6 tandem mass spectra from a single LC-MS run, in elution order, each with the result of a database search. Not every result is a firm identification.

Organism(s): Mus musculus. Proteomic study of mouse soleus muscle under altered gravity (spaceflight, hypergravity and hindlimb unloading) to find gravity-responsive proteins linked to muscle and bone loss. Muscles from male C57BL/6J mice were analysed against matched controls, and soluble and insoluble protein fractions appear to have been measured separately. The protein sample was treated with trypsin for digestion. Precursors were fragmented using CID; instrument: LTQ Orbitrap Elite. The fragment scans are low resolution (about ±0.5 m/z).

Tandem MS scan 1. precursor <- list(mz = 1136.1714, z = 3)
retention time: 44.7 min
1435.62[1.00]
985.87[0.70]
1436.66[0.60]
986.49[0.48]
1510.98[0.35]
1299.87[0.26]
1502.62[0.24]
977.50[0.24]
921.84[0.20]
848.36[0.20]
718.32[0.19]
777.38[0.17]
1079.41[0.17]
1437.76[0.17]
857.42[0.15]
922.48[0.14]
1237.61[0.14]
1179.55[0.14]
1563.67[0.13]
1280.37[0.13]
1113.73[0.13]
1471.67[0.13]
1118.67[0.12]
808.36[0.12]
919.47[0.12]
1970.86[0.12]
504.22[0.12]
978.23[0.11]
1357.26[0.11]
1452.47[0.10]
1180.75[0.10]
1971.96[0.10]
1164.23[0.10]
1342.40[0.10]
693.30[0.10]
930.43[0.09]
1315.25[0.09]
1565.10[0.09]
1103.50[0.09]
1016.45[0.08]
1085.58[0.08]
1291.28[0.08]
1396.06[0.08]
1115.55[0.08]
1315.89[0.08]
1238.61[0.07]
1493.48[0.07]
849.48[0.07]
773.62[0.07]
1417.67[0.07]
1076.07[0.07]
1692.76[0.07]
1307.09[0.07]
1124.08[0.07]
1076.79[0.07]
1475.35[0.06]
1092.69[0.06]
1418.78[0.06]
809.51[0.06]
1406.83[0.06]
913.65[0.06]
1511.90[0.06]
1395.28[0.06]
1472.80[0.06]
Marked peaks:
504.22: y5
777.38: y7 +C(cam)I
848.36: y8 +A
919.47: y9 +A
1079.41: y10 +C(cam)
1237.61: y12 +GT
1435.62: y14 +PT
1563.67: y15 +Q
1692.76: y16 +E
1299.87: y23++
1357.26: y24++ +D
1406.83: y25++ +V
1475.35: y26++ +H
1510.98: y27++ +A
693.30: b7
808.36: b8 +D
1016.45: b10 +AH
1179.55: b11 +Y
1471.67: b13 +YE
857.42: b15++ +QN
921.84: b16++ +E
1970.86: b17 +Q
985.87: b17++
1113.73: b20++ +PTG
1164.23: b21++ +T
1315.25: b24++ +C(cam)AA
1395.28: b25++ +C(cam)
930.43: b25+++
1502.62: b27++ +IT
1417.67: y14-H2O
1076.07: b19-H2O++
809.51: b8 isotope
849.48: y8 isotope
1238.61: y12 isotope
1418.78: y14-H2O isotope
1436.66: y14 isotope
1472.80: b13 isotope
1971.96: b17 isotope
What it could be:
* KAADAHVDAHYYEQNEQPTGTC(cam)AAC(cam)ITGGNR at M+1 [85%]
* something else [15%]
Calculated monoisotopic mass: 3404.4899 Da; Share of listed intensity explained: 69%; Bonds covered: 20 of 30; Stretches of unproven order: K1-D4, A9-H10, Y12-E13, Q14-N15, P18-T19, G28-R31

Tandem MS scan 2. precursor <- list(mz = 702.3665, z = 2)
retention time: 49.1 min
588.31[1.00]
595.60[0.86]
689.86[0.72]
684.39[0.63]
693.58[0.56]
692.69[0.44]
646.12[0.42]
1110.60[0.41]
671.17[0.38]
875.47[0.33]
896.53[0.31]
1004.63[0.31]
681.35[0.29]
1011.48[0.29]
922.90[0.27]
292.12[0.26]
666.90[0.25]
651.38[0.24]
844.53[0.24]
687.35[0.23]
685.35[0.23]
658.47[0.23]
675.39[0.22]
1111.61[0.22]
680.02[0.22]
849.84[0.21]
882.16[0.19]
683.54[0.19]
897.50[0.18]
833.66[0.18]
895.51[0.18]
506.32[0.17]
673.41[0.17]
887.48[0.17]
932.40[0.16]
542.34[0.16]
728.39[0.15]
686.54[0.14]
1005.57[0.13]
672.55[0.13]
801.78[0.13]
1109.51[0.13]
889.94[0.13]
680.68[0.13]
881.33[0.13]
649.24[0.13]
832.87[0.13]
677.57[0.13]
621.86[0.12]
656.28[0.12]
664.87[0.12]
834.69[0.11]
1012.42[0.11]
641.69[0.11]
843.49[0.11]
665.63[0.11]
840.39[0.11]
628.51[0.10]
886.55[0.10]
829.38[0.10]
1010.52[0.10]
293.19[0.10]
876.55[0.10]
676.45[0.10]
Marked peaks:
542.34: y4
728.39: y6 +SV
875.47: y7 +F
1004.63: y8 +E
595.60: y9++ +K(cam)
646.12: y10++ +T
844.53: b7-H2O
693.58: precursor-H2O++
876.55: y7 isotope
1005.57: y8 isotope
What it could be:
* LTK(cam)EFSVYMTK [70%]
* something else [30%]

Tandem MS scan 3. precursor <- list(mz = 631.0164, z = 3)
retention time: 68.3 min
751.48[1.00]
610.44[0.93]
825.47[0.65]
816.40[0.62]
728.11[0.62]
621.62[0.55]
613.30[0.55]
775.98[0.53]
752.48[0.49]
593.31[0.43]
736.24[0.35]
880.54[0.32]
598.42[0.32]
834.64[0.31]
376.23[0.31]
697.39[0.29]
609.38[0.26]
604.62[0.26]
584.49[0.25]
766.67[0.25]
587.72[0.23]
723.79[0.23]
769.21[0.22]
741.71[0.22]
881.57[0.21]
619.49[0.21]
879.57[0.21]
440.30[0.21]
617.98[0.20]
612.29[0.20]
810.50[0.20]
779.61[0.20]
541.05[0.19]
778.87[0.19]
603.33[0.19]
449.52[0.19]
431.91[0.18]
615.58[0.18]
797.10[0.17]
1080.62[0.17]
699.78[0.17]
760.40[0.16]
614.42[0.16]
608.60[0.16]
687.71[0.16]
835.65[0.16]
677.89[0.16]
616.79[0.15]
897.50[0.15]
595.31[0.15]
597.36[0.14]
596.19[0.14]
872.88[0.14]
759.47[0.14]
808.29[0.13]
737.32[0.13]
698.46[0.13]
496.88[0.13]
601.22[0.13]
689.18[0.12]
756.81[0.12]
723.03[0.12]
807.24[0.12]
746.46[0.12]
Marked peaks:
751.48: y6
376.23: y6++
880.54: y7 +E
1080.62: y9 +SL
541.05: y9++
597.36: y10++ +L
593.31: y15+++
619.49: b11++
816.40: b14++ +QHE
872.88: b15++ +L
610.44: b11-H2O++
752.48: y6 isotope
881.57: y7 isotope
What it could be:
* (carb)-AKVEQVLSLEPQHELK [60%]
* AK(carb)VEQVLSLEPQHELK [20%]
* something else [20%]
Positional isomers that this scan does not fully resolve.

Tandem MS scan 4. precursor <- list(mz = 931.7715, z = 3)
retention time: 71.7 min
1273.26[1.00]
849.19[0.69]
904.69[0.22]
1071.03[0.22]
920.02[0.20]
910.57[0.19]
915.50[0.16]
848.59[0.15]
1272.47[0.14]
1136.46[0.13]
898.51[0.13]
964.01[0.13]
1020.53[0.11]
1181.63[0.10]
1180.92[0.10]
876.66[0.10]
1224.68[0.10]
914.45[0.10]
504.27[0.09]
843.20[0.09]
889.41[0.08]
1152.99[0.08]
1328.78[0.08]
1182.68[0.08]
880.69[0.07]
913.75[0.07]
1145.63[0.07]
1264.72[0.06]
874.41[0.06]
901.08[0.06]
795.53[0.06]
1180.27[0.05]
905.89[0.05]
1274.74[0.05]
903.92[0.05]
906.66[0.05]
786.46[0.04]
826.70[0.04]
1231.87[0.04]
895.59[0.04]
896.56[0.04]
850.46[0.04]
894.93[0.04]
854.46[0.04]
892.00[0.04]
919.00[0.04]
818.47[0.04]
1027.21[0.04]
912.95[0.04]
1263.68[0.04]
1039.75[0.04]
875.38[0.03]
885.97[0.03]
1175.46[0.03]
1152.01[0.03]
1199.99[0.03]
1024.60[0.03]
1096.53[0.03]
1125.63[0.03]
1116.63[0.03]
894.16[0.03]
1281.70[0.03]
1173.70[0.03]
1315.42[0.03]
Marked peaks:
504.27: y4
795.53: y7 +PGH
910.57: y8 +N(deam)
1181.63: y11 +GVD
964.01: y17++
1020.53: y18++ +L
1071.03: y19++ +T
1152.99: y20++ +Y
1180.92: y21++ +G
1224.68: y22++ +S
1273.26: y23++ +P
849.19: y23+++
1145.63: b21++
1136.46: b21-H2O++
1182.68: y11 isotope
What it could be:
* M(ox)TPSGYTLDQC(cam)IQTGVDN(deam)PGHPFIK [55%]
* M(ox)TPSGYTLDQ(deam)C(cam)IQTGVDNPGHPFIK [20%]
* M(ox)TPSGYTLDQC(cam)IQ(deam)TGVDNPGHPFIK [20%]
Positional isomers that this scan does not fully resolve.

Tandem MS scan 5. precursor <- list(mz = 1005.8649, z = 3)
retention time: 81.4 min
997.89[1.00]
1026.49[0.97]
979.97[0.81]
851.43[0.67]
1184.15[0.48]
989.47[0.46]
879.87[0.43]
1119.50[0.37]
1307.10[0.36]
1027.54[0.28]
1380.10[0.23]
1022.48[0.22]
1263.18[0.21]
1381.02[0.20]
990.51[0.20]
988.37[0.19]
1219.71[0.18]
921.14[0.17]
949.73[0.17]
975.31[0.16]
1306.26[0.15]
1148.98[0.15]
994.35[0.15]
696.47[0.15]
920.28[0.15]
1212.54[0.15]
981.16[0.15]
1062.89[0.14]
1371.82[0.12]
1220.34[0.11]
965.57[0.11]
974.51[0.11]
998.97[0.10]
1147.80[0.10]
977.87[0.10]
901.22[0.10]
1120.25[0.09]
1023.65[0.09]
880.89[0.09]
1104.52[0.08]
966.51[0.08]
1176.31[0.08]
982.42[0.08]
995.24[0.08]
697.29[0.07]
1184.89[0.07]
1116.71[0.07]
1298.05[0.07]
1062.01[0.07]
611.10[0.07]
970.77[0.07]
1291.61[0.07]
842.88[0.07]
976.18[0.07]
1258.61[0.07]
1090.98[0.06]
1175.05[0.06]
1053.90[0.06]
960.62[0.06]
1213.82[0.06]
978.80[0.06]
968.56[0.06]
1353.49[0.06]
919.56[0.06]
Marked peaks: -
What it could be: none found

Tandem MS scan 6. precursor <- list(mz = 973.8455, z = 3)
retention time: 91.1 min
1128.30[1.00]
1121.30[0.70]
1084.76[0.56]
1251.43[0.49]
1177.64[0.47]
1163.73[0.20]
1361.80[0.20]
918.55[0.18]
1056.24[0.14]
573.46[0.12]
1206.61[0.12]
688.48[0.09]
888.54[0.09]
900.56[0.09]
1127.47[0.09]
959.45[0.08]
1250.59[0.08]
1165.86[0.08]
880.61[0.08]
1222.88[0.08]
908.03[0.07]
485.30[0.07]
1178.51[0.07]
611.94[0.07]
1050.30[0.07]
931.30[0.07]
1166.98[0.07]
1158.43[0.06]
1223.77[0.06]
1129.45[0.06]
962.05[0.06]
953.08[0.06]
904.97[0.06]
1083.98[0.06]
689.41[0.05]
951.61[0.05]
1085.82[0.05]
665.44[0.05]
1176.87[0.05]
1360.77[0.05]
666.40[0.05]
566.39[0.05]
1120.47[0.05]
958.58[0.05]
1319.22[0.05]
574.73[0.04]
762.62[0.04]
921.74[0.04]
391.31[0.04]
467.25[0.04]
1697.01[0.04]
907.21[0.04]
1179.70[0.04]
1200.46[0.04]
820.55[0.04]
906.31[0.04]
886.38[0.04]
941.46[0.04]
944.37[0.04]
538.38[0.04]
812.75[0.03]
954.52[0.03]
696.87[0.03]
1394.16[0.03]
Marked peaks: -
What it could be: unknown